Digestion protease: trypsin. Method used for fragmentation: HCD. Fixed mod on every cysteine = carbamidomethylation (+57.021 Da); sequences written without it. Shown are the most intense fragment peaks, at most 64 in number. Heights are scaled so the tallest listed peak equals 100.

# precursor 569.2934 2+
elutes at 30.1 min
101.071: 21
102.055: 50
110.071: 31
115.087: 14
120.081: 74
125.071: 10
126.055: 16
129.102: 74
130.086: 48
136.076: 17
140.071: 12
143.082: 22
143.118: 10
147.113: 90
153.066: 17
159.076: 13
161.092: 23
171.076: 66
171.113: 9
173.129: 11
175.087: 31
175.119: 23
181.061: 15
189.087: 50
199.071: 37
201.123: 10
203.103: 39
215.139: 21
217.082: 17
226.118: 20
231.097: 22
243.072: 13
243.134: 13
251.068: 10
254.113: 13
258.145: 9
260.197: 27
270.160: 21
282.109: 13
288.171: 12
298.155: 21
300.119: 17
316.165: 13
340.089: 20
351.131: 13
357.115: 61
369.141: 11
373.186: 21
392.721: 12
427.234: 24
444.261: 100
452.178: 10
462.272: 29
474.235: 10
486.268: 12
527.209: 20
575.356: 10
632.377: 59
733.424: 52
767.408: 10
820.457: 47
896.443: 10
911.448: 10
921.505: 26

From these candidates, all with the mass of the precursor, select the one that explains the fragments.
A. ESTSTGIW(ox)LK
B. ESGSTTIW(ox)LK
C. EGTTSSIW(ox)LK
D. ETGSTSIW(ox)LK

A, that is, ESTSTGIW(ox)LK. Tally of matched b and y ions: 9 for A, 6 for B, 4 for C and 5 for D.

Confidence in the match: 0.90
Fragment matches:
  102.055 a1
  129.102 y1-H2O
  130.086 y1-NH3
  147.113 y1
  189.087 a2
  199.071 b2-H2O
  217.082 b2
  260.197 y2
  300.119 b3-H2O
  373.186 internal GIW(ox)
  444.261 y3-H2O
  462.272 y3
  474.235 internal TGIW(ox)
  486.268 internal GIW(ox)L
  575.356 y4
  632.377 y5
  733.424 y6
  820.457 y7
  921.505 y8